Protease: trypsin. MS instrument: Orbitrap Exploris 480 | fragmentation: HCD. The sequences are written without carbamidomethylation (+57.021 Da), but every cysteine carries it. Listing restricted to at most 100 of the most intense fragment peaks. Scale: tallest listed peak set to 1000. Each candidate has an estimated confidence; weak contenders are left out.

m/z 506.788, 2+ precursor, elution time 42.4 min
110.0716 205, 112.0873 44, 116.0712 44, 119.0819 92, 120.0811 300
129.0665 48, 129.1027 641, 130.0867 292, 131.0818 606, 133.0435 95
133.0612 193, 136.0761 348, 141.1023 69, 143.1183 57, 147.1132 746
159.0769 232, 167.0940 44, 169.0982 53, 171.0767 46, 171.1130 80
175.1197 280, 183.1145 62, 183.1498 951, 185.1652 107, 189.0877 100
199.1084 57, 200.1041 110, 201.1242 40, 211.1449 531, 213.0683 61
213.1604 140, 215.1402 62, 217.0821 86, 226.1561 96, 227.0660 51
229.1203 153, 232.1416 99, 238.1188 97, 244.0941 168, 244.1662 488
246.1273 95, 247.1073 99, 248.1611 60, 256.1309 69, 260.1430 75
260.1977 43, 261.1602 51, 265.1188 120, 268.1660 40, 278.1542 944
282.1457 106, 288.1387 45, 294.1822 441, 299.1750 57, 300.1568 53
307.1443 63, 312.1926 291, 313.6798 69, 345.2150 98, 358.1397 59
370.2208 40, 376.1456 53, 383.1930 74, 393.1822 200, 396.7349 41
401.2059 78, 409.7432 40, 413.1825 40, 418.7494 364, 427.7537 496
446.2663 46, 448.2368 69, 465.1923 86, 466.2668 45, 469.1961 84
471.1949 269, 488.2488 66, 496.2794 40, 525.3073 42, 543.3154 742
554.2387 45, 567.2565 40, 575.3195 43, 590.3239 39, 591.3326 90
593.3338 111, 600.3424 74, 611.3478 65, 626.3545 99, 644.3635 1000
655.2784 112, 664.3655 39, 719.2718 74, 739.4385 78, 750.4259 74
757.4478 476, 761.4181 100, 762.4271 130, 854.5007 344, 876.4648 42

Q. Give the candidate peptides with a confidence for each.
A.
- SAPLTPTTPK: secure

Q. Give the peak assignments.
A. y_1 147.1132, y_2 244.1662, y_3 345.2150, y_4 446.2663, y_5 543.3154, y_6 644.3635, y_7 757.4478, y_8 854.5007, y_8²⁺ 427.7537, b_2 159.0769, b_3 256.1309, y_1-H2O 129.1027, y_1-NH3 130.0867, y_2-H2O 226.1561, y_5-H2O 525.3073, y_6-H2O 626.3545, y_6-H2O²⁺ 313.6798, y_7-H2O 739.4385, y_7-H2O²⁺ 370.2208, y_8-H2O²⁺ 418.7494, b_3-H2O 238.1188, a_2 131.0818, TPT-H2O internal 282.1457, PLT-H2O internal 294.1822, TPT internal 300.1568, PLT internal 312.1926, TPTT internal 401.2059